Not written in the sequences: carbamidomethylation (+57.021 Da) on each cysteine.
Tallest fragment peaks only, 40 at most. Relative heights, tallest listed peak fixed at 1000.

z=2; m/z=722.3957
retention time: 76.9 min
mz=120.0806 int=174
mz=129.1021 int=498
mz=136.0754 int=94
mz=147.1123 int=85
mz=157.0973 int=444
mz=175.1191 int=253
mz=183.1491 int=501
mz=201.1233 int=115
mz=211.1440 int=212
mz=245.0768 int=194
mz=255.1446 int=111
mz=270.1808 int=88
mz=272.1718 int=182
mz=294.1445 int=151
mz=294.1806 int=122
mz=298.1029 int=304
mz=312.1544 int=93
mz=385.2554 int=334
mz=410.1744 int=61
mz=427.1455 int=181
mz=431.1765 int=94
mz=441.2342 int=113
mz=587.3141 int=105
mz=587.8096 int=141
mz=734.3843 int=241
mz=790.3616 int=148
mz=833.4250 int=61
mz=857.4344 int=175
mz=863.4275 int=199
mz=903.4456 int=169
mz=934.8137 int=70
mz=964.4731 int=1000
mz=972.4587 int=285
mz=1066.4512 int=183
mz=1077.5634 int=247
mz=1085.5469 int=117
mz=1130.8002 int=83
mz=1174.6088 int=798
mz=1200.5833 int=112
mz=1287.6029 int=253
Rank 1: [+43.0058]-ILPITEFSDIPR, secure, 99%
Precursor error: -0.1 ppm; Intensity explained: 64%; Taxon: Homo sapiens; Precursor neutral mass: 1442.777 Da; Stretches of unproven order: S8-D9
Interpreted peaks: 120.0806 (imm(F)) | 129.1021 (a1+) | 157.0973 (b1+) | 175.1191 (y1+) | 183.1491 (internal LP-CO) | 211.1440 (internal LP) | 255.1446 (y2-NH3+) | 270.1808 (b2+) | 272.1718 (y2+) | 385.2554 (y3+) | 441.2342 (internal PITE) | 587.3141 (y5+) | 587.8096 (y10++) | 734.3843 (y6+) | 863.4275 (y7+) | 964.4731 (y8+) | 1077.5634 (y9+) | 1174.6088 (y10+)

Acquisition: Taxon: Homo sapiens. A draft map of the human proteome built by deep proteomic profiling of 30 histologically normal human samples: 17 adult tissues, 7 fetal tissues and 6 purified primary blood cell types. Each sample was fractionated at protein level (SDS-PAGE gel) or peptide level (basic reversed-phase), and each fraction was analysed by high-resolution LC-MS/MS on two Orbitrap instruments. The technique used to fragment the peptides was HCD.